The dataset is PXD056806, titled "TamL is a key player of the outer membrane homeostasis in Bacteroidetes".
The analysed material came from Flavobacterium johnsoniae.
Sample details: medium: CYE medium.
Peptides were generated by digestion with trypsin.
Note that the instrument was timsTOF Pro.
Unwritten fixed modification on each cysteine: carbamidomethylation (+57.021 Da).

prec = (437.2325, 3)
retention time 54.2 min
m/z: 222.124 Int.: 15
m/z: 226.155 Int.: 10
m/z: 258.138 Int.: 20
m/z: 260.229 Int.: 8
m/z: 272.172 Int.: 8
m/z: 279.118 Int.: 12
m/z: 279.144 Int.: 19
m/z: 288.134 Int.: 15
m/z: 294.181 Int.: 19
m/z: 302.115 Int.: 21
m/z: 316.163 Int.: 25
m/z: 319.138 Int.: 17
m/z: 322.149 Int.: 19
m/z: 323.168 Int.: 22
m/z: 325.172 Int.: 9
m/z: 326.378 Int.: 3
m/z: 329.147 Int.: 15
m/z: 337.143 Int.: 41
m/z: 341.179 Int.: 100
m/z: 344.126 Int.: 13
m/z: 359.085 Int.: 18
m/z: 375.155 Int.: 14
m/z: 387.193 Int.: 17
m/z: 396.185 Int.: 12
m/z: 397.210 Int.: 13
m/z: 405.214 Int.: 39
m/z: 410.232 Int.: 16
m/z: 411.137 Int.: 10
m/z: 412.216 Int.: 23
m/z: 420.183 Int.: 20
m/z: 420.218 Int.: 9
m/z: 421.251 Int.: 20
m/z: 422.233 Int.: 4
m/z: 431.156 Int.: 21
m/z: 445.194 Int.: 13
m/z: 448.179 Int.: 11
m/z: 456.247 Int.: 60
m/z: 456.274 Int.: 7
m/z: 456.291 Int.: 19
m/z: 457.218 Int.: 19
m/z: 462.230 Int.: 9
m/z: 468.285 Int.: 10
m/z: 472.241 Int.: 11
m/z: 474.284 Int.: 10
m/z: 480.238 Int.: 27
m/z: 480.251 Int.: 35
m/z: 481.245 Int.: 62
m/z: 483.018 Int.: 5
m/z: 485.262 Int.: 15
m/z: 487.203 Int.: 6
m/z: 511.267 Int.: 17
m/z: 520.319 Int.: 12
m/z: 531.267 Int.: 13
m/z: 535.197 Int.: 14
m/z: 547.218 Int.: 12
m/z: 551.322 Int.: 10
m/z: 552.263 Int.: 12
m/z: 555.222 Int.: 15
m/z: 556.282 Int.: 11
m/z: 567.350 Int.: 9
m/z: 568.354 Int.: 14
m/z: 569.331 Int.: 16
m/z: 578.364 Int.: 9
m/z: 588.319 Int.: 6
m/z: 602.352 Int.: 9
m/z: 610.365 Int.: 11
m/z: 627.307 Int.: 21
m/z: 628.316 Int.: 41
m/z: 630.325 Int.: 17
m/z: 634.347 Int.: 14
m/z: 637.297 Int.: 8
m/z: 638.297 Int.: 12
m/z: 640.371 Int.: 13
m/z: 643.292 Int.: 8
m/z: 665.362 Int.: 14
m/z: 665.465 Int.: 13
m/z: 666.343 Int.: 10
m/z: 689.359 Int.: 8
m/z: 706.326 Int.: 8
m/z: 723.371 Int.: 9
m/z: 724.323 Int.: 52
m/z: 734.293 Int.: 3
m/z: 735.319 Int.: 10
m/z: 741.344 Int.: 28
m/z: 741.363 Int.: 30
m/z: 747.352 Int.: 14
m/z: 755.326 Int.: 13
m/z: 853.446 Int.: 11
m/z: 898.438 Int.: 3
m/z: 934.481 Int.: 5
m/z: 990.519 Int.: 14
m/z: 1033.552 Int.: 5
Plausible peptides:
1. EKTPLNFGEFK | firm, 99%
Modifications: none
Mass error: +3.3 ppm
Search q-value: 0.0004
Observed mass: 1308.676 Da
Ion assignments:
ion	m/z
y_2	294.181
b_3-H2O	341.179
y_3-H2O	405.214
b_4	456.247
y_4-H2O	462.230
y_4	480.251
b_5-H2O	551.322
b_5	569.331
y_5	627.307
b_6-H2O	665.362
b_6-NH3	666.343
y_6-NH3	724.323
y_6	741.363
y_8-NH3	934.481